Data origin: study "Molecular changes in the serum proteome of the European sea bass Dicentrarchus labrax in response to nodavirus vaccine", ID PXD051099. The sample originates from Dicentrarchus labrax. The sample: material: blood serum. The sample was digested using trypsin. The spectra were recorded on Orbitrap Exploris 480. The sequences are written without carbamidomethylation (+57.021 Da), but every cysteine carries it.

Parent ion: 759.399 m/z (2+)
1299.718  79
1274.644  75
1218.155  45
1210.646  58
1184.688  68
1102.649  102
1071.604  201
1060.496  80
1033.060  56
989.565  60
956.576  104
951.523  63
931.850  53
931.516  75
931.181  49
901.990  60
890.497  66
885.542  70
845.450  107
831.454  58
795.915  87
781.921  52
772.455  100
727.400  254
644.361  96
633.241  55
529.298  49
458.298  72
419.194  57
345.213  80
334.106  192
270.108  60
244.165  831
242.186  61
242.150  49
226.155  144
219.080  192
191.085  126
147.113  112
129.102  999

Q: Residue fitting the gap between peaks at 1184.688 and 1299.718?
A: The two peaks differ by 115.030; this matches aspartate (D), residue mass 115.027.

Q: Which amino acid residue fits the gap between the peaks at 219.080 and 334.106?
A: The separation is 115.026, consistent with aspartate (D) at residue mass 115.027.

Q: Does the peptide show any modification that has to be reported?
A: Yes, the peptide is modified: oxidation on M1.

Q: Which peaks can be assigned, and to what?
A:
| m/z | ion |
|---|---|
| 147.113 | y1+ +K |
| 244.165 | y2+ +P |
| 345.213 | y3+ +T |
| 458.298 | y4+ +I |
| 644.361 | y6+ +AD |
| 772.455 | y7+ +K |
| 885.542 | y8+ +L |
| 956.576 | y9+ +A |
| 1071.604 | y10+ +D |
| 1184.688 | y11+ +I |
| 1299.718 | y12+ +D |
| 219.080 | b2+ +M[+15.9949]A |
| 334.106 | b3+ +D |
| 1060.496 | b10+ |
| 129.102 | y1-H2O+ |
| 226.155 | y2-H2O+ |
| 270.108 | b3-CH4SO+ |
| 191.085 | a2+ |
| 727.400 | prec-CH4SO++ |
| 242.186 | int(LK) |

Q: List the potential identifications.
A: M[+15.9949]ADIDALKADITPK
Confidence in the match: confident, 99%

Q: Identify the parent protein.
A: Apolipoprotein A-I (LOC127362115, A0A8P4GDQ8), residues 107 to 120.